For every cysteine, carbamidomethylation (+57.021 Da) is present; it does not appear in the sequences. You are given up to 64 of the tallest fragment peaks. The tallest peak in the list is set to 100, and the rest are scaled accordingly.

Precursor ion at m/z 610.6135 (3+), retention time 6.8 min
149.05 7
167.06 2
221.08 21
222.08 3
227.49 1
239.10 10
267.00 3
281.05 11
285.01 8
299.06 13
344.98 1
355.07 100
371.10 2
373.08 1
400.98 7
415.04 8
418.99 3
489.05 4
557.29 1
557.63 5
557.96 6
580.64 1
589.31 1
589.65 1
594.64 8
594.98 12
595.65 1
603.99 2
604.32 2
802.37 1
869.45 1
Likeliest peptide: unassigned

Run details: Sample species: Bos taurus. Sample conditions: strain: Holstein; material: rumen epithelium. Cleavage enzyme: trypsin. Spectra were acquired by HCD fragmentation; the instrument was Q Exactive HF.